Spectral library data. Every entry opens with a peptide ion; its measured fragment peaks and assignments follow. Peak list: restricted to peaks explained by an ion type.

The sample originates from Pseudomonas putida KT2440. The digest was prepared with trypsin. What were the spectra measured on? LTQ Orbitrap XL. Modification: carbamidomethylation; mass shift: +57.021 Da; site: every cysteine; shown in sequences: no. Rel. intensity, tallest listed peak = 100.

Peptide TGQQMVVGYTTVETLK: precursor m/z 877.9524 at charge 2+
257.125	3	internal QQ
287.134	25	b3
361.245	6	y3
415.193	27	b4
490.285	12	y4
546.232	25	b5
645.299	14	b6
791.446	13	y7
954.519	7	y8
1011.532	100	y9
1110.604	96	y10
1209.673	53	y11
1340.711	33	y12
1468.752	3	y13
Assignment confidence: 0.99

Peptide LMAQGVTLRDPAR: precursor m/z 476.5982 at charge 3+
175.119	31	y1
217.136	58	a2
245.131	15	b2
343.208	100	y3
492.782	12	y9^2
556.812	18	y10^2
592.328	100	y11^2
657.850	28	y12^2
Assignment confidence: 0.99

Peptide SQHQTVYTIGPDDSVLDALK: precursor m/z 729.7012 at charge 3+
270.110	4	internal GPD
446.261	5	y4
481.211	4	b4
536.780	70	y10^2
559.346	19	y5
565.290	27	y11^2
582.260	5	b5
663.320	25	b6-H2O
681.327	34	b6
745.454	11	y7
844.394	15	b7
860.466	24	y8
927.431	51	b8-H2O
945.442	30	b8
975.502	26	y9
1040.522	9	b9-H2O
1072.548	72	y10
1129.568	100	y11
Assignment confidence: 0.99

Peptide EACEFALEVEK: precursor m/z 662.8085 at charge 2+
102.055	6	a1
120.081	21	imm(F)
129.102	74	y1-H2O
133.043	100	imm(C(cam))
147.113	29	y1
173.091	32	a2
183.076	20	b2-H2O
258.144	11	y2-H2O
276.155	20	y2
290.080	45	internal CE
343.106	78	b3-H2O
375.225	24	y3
472.147	33	b4-H2O
504.266	29	y4
617.346	35	y5
688.384	76	y6
835.455	96	y7
964.501	41	y8
1124.528	7	y9
Assignment confidence: 0.99